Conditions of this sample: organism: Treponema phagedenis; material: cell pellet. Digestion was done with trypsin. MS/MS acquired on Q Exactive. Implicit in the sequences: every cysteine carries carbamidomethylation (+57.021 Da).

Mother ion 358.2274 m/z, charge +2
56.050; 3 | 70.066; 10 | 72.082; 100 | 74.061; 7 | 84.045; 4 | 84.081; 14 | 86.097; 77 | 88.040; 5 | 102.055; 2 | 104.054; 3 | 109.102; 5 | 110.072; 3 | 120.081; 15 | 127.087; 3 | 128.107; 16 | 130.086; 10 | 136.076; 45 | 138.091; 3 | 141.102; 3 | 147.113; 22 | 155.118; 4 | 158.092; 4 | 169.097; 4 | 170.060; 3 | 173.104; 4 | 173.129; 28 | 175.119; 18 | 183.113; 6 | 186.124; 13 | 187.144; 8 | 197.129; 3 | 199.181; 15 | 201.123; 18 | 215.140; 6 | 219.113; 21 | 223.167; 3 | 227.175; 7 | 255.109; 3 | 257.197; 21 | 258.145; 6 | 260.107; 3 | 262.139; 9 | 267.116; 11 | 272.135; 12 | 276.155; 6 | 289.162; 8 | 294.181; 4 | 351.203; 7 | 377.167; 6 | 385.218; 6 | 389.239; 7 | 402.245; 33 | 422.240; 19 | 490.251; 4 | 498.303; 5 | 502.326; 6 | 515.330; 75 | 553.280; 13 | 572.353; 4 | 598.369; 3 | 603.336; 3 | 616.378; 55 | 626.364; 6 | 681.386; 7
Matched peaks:
86.097 → imm. L/I
515.330 → y5+
173.129 → a2+
175.119 → y1+
201.123 → b2+
183.113 → b2-H2O+
258.145 → b3+
498.303 → y5-NH3+
158.092 → y1-NH3+
Rank 1: LSGGLLR, 45% / SLGILGR, 5%
Another sequence also explains some of the peaks.